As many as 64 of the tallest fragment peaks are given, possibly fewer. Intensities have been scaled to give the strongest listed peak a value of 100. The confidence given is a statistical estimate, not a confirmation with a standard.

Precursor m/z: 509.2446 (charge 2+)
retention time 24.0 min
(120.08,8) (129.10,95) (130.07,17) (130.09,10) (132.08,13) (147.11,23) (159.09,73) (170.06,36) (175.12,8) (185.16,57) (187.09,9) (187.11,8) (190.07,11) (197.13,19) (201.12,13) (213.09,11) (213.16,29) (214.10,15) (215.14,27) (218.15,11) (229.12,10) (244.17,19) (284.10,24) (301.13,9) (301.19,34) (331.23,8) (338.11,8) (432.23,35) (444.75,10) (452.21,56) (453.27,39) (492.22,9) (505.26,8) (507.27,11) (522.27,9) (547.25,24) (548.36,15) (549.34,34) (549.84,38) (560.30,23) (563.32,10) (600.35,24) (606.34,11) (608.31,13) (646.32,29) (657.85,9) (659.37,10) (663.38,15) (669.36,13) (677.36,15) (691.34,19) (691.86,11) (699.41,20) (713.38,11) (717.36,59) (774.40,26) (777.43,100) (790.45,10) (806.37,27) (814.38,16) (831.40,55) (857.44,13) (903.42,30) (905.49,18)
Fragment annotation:
- y1-H2O, 129.10
- y1-NH3, 130.09
- y1, 147.11
- imm W, 159.09
- y2, 244.17
- b2-NH3, 284.10
- b2, 301.13
- y3, 301.19
- y4, 432.23
- y5, 547.25
- y6, 646.32
- y7, 717.36
- y8-NH3, 814.38
- y8, 831.40
Proposed sequence: WNAVDMGPK
Estimated confidence: 0.99
Other possibilities: n/a
Modifications: none
Calculated mass: 1016.4750 Da
Share of listed intensity explained: 34%
Backbone bonds with an ion: 8 of 8
From protein: alpha-L-fucosidase (Celly_0442, F0R9F5)
Species: Cellulophaga lytica
Observed mass: 1016.475 Da
Residues whose order the peaks leave open: none
Probably mixed in: ELDVNDALK [z=2] - y3 331.23, y5 560.30, y6 659.37, y7 774.40

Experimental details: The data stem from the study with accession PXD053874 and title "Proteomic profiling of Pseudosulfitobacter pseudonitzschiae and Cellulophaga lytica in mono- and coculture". The study covers Cellulophaga lytica and Pseudosulfitobacter pseudonitzschiae. Sample conditions: material: cells from agar colonies; medium: RMAR agar (1.2% agar). Digestion protease: trypsin. Data were collected with HCD fragmentation on Orbitrap Exploris 480.